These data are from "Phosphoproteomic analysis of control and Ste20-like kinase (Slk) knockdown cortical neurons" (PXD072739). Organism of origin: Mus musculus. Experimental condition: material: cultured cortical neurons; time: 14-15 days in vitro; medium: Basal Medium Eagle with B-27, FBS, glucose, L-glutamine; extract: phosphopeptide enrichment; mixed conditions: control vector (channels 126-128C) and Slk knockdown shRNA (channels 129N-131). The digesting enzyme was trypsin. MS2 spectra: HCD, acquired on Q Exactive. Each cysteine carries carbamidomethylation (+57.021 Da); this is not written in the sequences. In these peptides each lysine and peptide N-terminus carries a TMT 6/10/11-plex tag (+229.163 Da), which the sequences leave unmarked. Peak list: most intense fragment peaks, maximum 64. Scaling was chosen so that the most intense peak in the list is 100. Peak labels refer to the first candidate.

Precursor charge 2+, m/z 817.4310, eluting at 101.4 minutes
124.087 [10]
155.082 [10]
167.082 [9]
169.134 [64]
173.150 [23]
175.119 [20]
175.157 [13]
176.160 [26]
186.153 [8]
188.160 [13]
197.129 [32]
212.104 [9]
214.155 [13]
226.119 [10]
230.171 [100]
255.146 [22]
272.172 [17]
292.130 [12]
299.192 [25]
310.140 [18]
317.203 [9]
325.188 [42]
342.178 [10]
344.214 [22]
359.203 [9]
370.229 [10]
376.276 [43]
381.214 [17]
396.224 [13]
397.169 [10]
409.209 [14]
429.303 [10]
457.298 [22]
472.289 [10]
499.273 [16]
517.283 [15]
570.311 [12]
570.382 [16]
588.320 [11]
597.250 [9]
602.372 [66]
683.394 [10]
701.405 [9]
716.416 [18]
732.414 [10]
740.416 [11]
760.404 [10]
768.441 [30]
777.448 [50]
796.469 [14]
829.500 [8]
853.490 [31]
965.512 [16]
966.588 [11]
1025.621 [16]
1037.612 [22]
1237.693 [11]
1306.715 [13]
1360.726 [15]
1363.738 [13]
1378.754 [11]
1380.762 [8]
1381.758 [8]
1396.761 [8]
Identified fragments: 175.119 is y1; 272.172 is y2; 359.203 is y3; 796.469 is y8; 853.490 is y9; 1037.612 is y11; 1237.693 is y13; 397.169 is b1; 597.250 is b3; 255.146 is y2-NH3; 342.178 is y3-NH3; 370.229 is b2-H3PO4; 499.273 is b3-H3PO4; 570.311 is b4-H3PO4; 683.394 is b5-H3PO4; 740.416 is b6-H3PO4; 768.441 is precursor-H3PO4++; 212.104 is int(GPG); 226.119 is int(PGA); 325.188 is int(LGPG); 230.171 is whole tag
Proposed peptide: S[+79.9663]AEALGPGALVSPR, probability 99%
Modifications: phosphorylation on S1 | Chemical formula: C65[13C]4H118N18[15N]O24P | Calculated mass: 1632.8439 Da | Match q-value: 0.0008 | Observed mass: 1632.847 Da